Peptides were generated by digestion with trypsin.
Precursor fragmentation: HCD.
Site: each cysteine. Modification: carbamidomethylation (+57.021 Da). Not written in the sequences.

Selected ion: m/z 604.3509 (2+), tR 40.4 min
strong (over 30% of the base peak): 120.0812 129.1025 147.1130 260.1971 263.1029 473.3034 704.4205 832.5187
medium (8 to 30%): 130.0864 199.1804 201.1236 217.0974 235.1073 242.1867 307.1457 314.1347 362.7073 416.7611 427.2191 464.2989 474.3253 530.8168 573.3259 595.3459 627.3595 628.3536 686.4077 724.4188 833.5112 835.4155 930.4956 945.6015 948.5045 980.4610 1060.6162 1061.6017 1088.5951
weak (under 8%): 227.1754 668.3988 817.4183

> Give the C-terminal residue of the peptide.
Lysine (K)

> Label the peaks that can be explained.
147.1130 y1 +K | 260.1971 y2 +L | 474.3253 y4 +TI | 704.4205 y6 +TE | 832.5187 y7 +K | 416.7611 y7++ | 945.6015 y8 +L | 473.3034 y8++ | 530.8168 y9++ +D | 263.1029 b2 +FD | 835.4155 b7 | 948.5045 b8 +I | 129.1025 y1-H2O | 130.0864 y1-NH3 | 242.1867 y2-H2O | 686.4077 y6-H2O | 464.2989 y8-H2O++ | 930.4956 b8-H2O | 235.1073 a2 | 595.3459 precursor-H2O++ | 199.1804 internal IL-CO | 227.1754 internal IL | 120.0812 imm. F

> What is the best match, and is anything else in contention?
FDLKTETILK (confident)

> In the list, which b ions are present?
b2, b7 and b8.